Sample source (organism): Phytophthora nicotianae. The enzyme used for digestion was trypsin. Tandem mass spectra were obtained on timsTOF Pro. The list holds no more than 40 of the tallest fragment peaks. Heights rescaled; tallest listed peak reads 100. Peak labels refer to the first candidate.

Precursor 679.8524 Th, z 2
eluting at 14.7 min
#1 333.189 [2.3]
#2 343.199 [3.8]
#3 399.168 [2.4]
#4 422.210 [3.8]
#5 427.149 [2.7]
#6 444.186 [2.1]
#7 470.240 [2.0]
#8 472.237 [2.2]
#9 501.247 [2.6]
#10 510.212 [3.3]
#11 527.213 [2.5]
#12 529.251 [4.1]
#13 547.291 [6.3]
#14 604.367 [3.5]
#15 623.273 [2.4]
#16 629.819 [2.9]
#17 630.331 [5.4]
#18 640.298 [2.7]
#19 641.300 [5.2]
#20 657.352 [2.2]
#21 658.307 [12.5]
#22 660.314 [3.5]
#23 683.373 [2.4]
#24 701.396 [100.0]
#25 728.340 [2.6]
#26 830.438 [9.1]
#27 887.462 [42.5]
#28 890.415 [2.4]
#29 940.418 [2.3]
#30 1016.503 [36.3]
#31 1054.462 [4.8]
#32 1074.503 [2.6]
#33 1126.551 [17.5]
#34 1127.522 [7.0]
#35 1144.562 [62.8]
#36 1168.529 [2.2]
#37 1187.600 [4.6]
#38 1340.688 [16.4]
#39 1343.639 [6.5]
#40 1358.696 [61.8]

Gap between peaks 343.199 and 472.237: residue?
The residue matching the gap of 129.038 is glutamate (E), residue mass 129.043.

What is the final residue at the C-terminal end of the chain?
Arginine, i.e. R.

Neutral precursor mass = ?
M = (m/z − 1.00728) × 2 = 1357.690 Da.

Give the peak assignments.
333.189,y(3)
701.396,y(7)
830.438,y(8)
887.462,y(9)
1016.503,y(10)
1144.562,y(11)
343.199,b(3)
472.237,b(4)
658.307,b(6)
1126.551,y(11)-H2O
640.298,b(6)-H2O
1358.696,parent

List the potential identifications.
TLQEGEPGTLTGR
Probability: 99%
Other contenders: nothing close

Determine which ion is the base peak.
The ion y(7) accounts for m/z 701.396: the last 7 residues (PGTLTGR), charge 1+.

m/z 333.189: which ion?
Peak at m/z 333.189, assigned y(3): the last 3 residues (TGR), charge 1+.

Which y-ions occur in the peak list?
y3, y7, y8, y9, y10 and y11.